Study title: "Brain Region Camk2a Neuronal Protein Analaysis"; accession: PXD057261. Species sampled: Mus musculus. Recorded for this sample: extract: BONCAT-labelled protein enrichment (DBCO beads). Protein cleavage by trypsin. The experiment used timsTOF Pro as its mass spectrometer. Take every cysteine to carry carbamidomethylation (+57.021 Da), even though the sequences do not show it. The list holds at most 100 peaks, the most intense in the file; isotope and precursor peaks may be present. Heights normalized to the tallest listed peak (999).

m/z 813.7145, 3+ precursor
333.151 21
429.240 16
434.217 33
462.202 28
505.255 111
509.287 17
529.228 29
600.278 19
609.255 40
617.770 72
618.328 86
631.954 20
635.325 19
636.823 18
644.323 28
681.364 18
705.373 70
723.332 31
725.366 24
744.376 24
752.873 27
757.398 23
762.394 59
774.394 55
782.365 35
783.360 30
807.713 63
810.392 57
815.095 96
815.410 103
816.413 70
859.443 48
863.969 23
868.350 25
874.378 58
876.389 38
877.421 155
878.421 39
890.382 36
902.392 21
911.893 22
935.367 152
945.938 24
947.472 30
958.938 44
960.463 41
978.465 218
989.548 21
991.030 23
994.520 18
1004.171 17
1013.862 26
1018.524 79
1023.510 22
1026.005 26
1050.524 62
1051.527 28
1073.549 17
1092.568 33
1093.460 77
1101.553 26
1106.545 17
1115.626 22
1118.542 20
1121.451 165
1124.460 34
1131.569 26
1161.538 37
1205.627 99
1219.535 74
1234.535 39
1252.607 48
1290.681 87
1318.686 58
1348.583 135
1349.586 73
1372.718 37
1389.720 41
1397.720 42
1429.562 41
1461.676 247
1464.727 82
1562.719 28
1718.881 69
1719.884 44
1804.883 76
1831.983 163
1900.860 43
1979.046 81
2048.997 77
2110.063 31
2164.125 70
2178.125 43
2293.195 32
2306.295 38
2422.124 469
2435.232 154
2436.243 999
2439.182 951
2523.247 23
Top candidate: CDM[Oxidation]RENLWLNLTDGSILCGR
Match confidence: 99%
Modified residues: oxidation on M3; Molecular formula: C100H163N31O34S3; Error: +3.1 ppm; Backbone bonds with an ion: 10 of 19; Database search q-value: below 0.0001; Protein match: Ubiquitin carboxyl-terminal hydrolase 5 (Usp5, P56399); Residues whose order the peaks leave open: C1-L7, L17-R20
Peak assignments:
505.26,y4
609.26,b9-17^2
617.77,b9^2
618.33,y5
705.37,y6
744.38,y7-18
752.87,y13^2
762.39,y7
807.71,p-18^3
877.42,y8
878.42,y8 M+1
902.39,b15-18^2
935.37,b7
958.94,b16-18^2
960.46,y9-18
978.47,y9
1073.55,y10-18
1093.46,a8
1121.45,b8
1234.54,b9
1318.69,y12
1348.58,b10
1349.59,b10 M+1
1461.68,b11
1562.72,b12